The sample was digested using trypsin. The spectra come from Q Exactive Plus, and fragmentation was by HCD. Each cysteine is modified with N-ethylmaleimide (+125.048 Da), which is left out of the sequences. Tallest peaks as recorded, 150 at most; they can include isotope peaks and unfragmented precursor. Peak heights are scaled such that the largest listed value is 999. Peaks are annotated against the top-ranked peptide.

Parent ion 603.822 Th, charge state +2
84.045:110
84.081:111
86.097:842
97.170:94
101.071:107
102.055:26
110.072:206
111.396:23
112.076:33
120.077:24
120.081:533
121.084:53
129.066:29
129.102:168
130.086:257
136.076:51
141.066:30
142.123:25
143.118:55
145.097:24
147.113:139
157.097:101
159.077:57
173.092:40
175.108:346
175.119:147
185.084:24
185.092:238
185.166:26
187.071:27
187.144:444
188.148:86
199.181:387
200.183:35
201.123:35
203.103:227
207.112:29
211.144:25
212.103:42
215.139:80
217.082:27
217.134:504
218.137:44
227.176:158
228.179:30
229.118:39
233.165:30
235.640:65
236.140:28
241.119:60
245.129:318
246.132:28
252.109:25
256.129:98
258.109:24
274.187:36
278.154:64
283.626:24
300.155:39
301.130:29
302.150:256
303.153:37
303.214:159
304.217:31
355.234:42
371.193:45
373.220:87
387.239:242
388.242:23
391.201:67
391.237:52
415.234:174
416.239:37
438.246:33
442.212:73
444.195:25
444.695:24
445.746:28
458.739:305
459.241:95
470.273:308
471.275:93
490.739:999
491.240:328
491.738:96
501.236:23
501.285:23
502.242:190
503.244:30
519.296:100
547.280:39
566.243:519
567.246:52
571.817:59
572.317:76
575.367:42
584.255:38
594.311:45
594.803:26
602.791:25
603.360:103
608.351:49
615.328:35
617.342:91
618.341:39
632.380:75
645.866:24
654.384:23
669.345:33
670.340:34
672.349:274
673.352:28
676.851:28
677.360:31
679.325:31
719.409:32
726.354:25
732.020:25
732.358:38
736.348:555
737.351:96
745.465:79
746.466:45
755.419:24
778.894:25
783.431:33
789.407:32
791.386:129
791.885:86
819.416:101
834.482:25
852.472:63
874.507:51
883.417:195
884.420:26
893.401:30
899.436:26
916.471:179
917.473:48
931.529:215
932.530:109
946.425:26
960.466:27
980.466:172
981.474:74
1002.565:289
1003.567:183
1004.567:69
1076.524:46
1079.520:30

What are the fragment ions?
175.119 y(1)+
566.243 y(4)+
679.325 y(5)+
736.348 y(6)+
883.417 y(7)+
442.212 y(7)++
980.466 y(8)+
490.739 y(8)++
547.280 y(9)++
227.176 b(2)+
502.242 y(4)-CH4SO+
615.328 y(5)-CH4SO+
672.349 y(6)-CH4SO+
819.416 y(7)-CH4SO+
916.471 y(8)-CH4SO+
458.739 y(8)-CH4SO++
1076.524 y(9)-NH3+
199.181 a(2)+
302.150 int. PFG
415.234 int. LPFG
86.097 Imm-L/I
120.081 Imm-F
121.084 Imm-F 13C
200.183 a(2)+ 13C
228.179 b(2)+ 13C
303.153 int. PFG 13C
416.239 int. LPFG 13C
459.241 y(8)-CH4SO++ 13C
491.240 y(8)++ 13C
491.738 y(8)++ 13C2
503.244 y(4)-CH4SO+ 13C
567.246 y(4)+ 13C
673.352 y(6)-CH4SO+ 13C
737.351 y(6)+ 13C
884.420 y(7)+ 13C
917.473 y(8)-CH4SO+ 13C
981.474 y(8)+ 13C

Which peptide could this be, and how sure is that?
#1 LLPFGLPM[Oxidation]M[Oxidation]R [near certain, 99%]

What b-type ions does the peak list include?
b2.

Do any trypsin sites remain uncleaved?
Missed cleavages: none.